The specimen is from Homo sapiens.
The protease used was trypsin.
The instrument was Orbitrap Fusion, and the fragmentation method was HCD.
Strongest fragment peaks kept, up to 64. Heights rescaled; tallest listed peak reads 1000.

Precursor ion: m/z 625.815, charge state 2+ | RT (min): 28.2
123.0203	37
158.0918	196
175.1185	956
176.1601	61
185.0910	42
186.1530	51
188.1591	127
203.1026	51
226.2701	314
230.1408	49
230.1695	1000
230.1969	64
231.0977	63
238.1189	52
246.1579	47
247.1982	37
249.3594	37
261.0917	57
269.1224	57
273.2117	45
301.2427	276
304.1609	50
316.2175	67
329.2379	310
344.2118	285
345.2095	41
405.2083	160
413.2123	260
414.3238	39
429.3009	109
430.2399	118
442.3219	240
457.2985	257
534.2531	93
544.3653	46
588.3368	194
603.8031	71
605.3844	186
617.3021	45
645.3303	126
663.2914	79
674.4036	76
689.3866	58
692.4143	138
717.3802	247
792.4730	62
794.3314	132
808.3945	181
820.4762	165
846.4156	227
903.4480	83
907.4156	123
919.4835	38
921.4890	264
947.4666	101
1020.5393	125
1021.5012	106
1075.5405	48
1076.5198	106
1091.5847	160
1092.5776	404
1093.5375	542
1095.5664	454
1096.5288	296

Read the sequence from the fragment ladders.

Precursor (2+) at m/z 625.815: neutral mass 1249.615 Da.

Reading the y ions from the C-terminus, with water plus a proton (19.018) as the start:
y1 175.1185: +156.1007 = R
y2 304.1609: +129.0424 = E
y3 405.2083: +101.0474 = T
y4 534.2531: +129.0448 = E
y5 663.2914: +129.0383 = E
y6 794.3314: +131.0400 = M
y7 907.4156: +113.0842 = L/I
Whole peptide (MH+) minus the last y ion: 343.21 = N with the terminal +229.16

b series | from N-terminus | start H+ (1.007):
b1 344.2118: +343.2045 = N with the terminal +229.16
b2 457.2985: +113.0867 = L/I
b3 588.3368: +131.0383 = M
b4 717.3802: +129.0434 = E
b5 846.4156: +129.0354 = E
b6 947.4666: +101.0510 = T
b7 1076.5198: +129.0532 = E
Whole peptide (MH+, less water) minus the last b ion: 156.09 = R

The peptide assignment is (+229.16)-NIMEETER, for which the calculated mass is 1249.618 Da. The masses do not tell L from I, so that choice is not read from the ladders.

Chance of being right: 0.99
Ions assigned:
| m/z | ion |
|---|---|
| 175.1185 | y1 |
| 304.1609 | y2 |
| 405.2083 | y3 |
| 534.2531 | y4 |
| 663.2914 | y5 |
| 794.3314 | y6 |
| 907.4156 | y7 |
| 344.2118 | b1 |
| 457.2985 | b2 |
| 588.3368 | b3 |
| 717.3802 | b4 |
| 846.4156 | b5 |
| 947.4666 | b6 |
| 1076.5198 | b7 |
| 158.0918 | y1-NH3 |
| 316.2175 | a1 |
| 429.3009 | a2 |
| 689.3866 | a4 |
| 617.3021 | parent-NH3 2+ |
| 230.1695 | whole tag |